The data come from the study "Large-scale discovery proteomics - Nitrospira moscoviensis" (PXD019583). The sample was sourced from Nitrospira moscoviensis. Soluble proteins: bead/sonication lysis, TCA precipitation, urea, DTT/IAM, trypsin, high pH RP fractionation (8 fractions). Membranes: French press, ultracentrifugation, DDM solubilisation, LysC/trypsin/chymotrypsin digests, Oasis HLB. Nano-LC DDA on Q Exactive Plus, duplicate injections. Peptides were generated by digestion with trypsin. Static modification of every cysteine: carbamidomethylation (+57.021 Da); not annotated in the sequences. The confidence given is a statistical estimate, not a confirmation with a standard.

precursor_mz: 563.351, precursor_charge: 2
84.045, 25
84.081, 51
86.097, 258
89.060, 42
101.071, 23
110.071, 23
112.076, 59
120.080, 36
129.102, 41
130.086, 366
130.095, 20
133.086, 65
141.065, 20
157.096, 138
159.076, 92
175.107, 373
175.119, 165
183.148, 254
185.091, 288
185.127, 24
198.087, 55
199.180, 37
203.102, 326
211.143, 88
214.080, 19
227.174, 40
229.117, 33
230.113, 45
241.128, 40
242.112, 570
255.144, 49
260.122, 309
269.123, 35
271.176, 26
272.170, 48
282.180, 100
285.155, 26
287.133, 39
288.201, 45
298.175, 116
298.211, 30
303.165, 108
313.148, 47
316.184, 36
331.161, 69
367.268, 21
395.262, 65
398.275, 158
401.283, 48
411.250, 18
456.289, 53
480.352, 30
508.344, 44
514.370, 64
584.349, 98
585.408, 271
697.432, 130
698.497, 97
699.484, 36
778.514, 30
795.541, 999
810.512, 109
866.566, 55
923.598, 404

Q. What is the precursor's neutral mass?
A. 1124.687 Da, where the mass equals 2 times (m/z − 1.00728).

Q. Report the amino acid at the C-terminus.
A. That is arginine (R).

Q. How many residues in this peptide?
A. Length: 11 residues.

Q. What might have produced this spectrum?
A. TTGAPIALLIR
Estimated probability: 99%

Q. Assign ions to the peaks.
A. y1 = 175.119, y2 = 288.201, y3 = 401.283, y4 = 514.370, y5 = 585.408, y6 = 698.497, y7 = 795.541, y7^2 = 398.275, y8 = 866.566, y9 = 923.598, b2 = 203.102, b3 = 260.122, b4 = 331.161, y2-NH3 = 271.176, y7-NH3 = 778.514, b2-H2O = 185.091, b3-H2O = 242.112, b4-H2O = 313.148, a2 = 175.107, a4 = 303.165, internal TG-H2O = 141.065, internal TG = 159.076, internal PI-CO = 183.148, internal IA = 185.127, internal LL-CO = 199.180, internal PI = 211.143, internal LL = 227.174, internal TGA = 230.113, internal API = 282.180, internal IAL = 298.211, internal PIAL = 395.262, internal PIALL = 508.344, immonium L/I = 86.097

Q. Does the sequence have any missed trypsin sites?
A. No missed cleavages.

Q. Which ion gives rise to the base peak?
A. m/z: 795.541 | Ion: y7 | Description: the last 7 residues (PIALLIR), charge 1+

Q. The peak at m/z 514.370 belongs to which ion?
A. The identity of the m/z 514.370 peak is y4: the last 4 residues (LLIR), charge 1+.